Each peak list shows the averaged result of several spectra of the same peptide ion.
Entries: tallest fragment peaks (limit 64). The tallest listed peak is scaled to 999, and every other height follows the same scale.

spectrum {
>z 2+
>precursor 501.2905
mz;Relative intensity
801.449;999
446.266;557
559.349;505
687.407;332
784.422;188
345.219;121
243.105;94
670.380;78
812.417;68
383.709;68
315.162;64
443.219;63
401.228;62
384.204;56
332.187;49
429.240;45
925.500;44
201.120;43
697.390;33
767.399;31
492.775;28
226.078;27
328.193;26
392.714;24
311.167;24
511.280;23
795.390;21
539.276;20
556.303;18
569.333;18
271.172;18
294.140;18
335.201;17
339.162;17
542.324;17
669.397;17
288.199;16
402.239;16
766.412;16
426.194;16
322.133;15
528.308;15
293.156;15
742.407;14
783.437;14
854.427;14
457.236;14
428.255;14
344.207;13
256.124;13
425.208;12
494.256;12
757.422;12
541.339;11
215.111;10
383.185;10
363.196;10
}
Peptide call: SINQITGLR (secure, 99%)
Monoisotopic mass: 1000.5665 Da
Residues whose order the peaks leave open: S1-I2, L8-R9
Annotation: 201.120 (b2) | 215.111 (int NQ-CO) | 243.105 (int NQ) | 271.172 (y2-NH3) | 288.199 (y2) | 315.162 (b3) | 328.193 (y3-NH3) | 335.201 (y6-H2O²⁺) | 344.207 (y6²⁺) | 345.219 (y3) | 392.714 (y7-NH3²⁺) | 401.228 (y7²⁺) | 425.208 (b4-H2O) | 426.194 (b4-NH3) | 428.255 (y4-H2O) | 429.240 (y4-NH3) | 443.219 (b4) | 446.266 (y4) | 457.236 (int NQIT) | 492.775 (p-NH3²⁺) | 528.308 (a5) | 539.276 (b5-NH3) | 541.339 (y5-H2O) | 542.324 (y5-NH3) | 556.303 (b5) | 559.349 (y5) | 669.397 (y6-H2O) | 670.380 (y6-NH3) | 687.407 (y6) | 783.437 (y7-H2O) | 784.422 (y7-NH3) | 801.449 (y7)

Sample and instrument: Sample origin: Zea mays. MS2 fragmentation method: CID.